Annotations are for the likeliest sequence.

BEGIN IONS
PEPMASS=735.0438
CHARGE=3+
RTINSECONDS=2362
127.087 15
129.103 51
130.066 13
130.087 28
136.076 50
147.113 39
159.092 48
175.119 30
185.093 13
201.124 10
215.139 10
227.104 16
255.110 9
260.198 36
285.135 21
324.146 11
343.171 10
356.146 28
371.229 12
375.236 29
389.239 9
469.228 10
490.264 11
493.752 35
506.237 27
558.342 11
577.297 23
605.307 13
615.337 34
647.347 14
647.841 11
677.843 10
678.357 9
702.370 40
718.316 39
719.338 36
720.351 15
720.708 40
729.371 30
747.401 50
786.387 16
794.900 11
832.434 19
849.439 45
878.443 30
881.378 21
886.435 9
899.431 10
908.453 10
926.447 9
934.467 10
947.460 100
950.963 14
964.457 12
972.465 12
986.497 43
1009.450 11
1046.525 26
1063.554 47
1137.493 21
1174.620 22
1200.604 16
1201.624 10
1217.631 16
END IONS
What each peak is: y1 +K (147.113), y2 +L (260.198), y3 +E (389.239), y5 +PE (615.337), y6 +S (702.370), y7 +F (849.439), y8 +H (986.497), y8(2+) (493.752), b4 (506.237), b5 +V (605.307), b7 +NL (832.434), b8 +D (947.460), b9 +V (1046.525), b10 +K[+43.0058] (1217.631), b11(2+) +H (677.843), b13(2+) +FS (794.900), b16(2+) +PEE (972.465), y1-H2O (129.103), y1-NH3 (130.087), y3-H2O (371.229), y6-NH3(2+) (343.171), b2-NH3 (255.110), b10-NH3 (1200.604), b13-NH3(2+) (786.387), b15-NH3(2+) (899.431), precursor-NH3(3+) (729.371), internal SP (185.093), internal PE (227.104), internal HF (285.135), internal PEE (356.146), internal PEEL (469.228)
Rank 1: DRFSVNLDVK[+43.0058]HFSPEELK (probable)
Modified residues: carbamylation on K10
Monoisotopic mass: 2202.1069 Da
Error: +1.2 ppm
From protein: Alpha-crystallin B chain (CRYAB, P02511)
Residues: 73-90
Organism: Homo sapiens
Precursor neutral mass: 2202.110 Da
Order taken from the database: D1-S4, N6-L7, P14-E15

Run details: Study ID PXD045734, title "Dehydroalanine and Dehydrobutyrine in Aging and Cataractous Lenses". Sample origin: Homo sapiens. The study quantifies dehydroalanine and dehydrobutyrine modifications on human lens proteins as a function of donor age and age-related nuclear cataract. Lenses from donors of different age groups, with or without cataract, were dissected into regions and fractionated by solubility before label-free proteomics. Protein digestion was performed with trypsin. For these measurements the instrument was Q Exactive and fragmentation was done by HCD.